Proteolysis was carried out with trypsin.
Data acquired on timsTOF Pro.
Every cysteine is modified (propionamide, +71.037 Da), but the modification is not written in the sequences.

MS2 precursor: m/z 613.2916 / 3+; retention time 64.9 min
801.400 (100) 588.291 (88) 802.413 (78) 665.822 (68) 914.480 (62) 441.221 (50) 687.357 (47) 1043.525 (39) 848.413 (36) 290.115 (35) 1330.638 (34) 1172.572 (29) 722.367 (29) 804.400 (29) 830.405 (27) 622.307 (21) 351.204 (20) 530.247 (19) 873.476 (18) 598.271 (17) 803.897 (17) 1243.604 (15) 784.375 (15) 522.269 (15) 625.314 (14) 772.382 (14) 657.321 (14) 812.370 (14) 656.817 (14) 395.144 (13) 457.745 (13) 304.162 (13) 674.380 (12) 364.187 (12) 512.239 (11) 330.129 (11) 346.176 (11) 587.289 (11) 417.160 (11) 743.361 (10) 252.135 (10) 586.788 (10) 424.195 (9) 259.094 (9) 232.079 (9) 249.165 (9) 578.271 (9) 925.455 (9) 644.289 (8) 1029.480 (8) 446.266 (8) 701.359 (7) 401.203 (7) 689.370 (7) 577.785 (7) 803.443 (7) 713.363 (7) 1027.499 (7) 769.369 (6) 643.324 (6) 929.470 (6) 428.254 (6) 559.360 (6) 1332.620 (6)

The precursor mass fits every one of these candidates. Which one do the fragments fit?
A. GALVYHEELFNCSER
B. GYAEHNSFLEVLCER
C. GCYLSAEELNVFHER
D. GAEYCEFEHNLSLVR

The peptide is GCYLSAEELNVFHER (C). Totals of matched b and y ions: 1 for A, 1 for B, 20 for C and 0 for D.

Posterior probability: 0.99
Marked peaks: 232.079 [b2]; 259.094 [int. EE]; 304.162 [y2]; 330.129 [int. AEE]; 346.176 [int. YLS-H2O]; 364.187 [int. YLS]; 395.144 [b3]; 401.203 [y6++]; 417.160 [int. SAEE]; 424.195 [y3-NH3]; 441.221 [y3]; 457.745 [y7++]; 522.269 [y8++]; 577.785 [y9-H2O++]; 578.271 [y9-NH3++]; 586.788 [y9++]; 587.289 [y9++ isotope]; 588.291 [y4]; 622.307 [y10++]; 656.817 [y11-H2O++]; 657.321 [y11-H2O++ isotope]; 665.822 [y11++]; 687.357 [y5]; 713.363 [y12-H2O++]; 722.367 [y12++]; 784.375 [y6-NH3]; 801.400 [y6]; 803.897 [y13++]; 804.400 [y13++ isotope]; 914.480 [y7]; 1043.525 [y8]; 1172.572 [y9]; 1243.604 [y10]; 1330.638 [y11]